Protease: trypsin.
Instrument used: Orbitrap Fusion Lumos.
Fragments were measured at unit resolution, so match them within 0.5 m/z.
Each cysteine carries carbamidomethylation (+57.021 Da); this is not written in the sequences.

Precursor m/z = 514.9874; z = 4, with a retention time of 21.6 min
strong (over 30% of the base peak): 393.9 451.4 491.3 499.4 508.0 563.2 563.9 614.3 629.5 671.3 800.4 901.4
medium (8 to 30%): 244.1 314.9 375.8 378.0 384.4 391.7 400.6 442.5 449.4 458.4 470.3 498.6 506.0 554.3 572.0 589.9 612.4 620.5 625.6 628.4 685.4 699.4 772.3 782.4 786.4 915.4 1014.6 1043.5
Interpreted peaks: {"y4": 491.3, "y5": 628.4, "y5++": 314.9, "y6": 699.4, "y7": 786.4, "y7++": 393.9, "y8": 901.4, "y8++": 451.4, "y9": 1014.6, "y9++": 508.0, "y10++": 572.0, "y11++": 629.5, "b4": 499.4, "b5": 614.3, "b6": 671.3, "b7": 800.4, "b8": 915.4, "b8++": 458.4, "b9": 1043.5, "y11-H2O++": 620.5, "b7-H2O": 782.4}
Top candidate: LRNDDGEDQLDSAHTTNR [99%]
Theoretical neutral mass: 2055.9206 Da
Precursor mass error: -0.0 ppm
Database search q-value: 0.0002
Residues whose order the peaks leave open: L1-D4, T15-R18